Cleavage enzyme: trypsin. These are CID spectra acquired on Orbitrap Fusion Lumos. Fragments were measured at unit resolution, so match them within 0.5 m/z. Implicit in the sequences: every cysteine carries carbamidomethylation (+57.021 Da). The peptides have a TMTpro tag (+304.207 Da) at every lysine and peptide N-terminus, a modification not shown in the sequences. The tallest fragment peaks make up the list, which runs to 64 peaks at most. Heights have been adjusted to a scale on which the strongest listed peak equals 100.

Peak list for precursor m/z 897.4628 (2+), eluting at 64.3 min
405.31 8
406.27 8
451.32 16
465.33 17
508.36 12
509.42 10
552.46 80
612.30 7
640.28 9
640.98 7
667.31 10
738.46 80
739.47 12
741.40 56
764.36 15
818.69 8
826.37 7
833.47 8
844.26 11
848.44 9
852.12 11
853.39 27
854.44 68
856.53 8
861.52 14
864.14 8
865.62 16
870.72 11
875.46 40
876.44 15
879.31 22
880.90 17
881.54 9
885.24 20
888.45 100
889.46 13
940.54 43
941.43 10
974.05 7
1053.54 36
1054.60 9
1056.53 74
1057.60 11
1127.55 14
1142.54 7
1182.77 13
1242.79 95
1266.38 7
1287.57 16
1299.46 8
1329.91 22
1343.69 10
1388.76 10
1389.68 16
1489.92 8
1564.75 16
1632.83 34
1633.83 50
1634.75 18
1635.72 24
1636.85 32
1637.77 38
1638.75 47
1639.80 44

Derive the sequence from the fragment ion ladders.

The neutral mass of the precursor (m/z 897.4628, 2+) is 1792.911 Da.

In the y series, reading runs from the C-terminus and begins at water plus a proton (19.018):
y1 451.32: +432.30 = K(+304.21)
y2 552.46: +101.14 = T
y3 667.31: +114.85 = D
y4 738.46: +71.15 = A
y5 853.39: +114.93 = D
y6 940.54: +87.15 = S
y7 1053.54: +113.00 = L/I
y8 1182.77: +129.23 = E
y9 1329.91: +147.14 = F
Subtracting the last y ion from MH+: 464.01 = C(+57.02) with the terminal +304.21

b series from the N-terminal end, starting value H+ (1.007):
b1 465.33: +464.32 = C(+57.02) with the terminal +304.21
b2 612.30: +146.97 = F
b3 741.40: +129.10 = E
b4 854.44: +113.04 = L/I
b6 1056.53: +202.09 = possibly A + M, or D + S, or T + T (order not shown)
b7 1127.55: +71.02 = A
b8 1242.79: +115.24 = D
b9 1343.69: +100.90 = T
From the last b ion to the whole peptide (MH+, less water): 432.22 = K(+304.21)

The matching peptide is CFEISDADTK; 1792.916 Da is its calculated mass. Telling L from I takes more than these masses.

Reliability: 0.99
Ion assignments: 888.45 = p-H2O 2+, 1242.79 = b8, 552.46 = y2, 738.46 = y4, 1056.53 = b6, 854.44 = b4, 741.40 = b3, 940.54 = y6, 1053.54 = y7, 853.39 = y5, 1329.91 = y9, 465.33 = b1, 451.32 = y1, 1127.55 = b7, 1182.77 = y8, 739.47 = y4 isotope, 1057.60 = b6 isotope, 1343.69 = b9, 667.31 = y3, 1054.60 = y7 isotope, 612.30 = b2, 826.37 = a4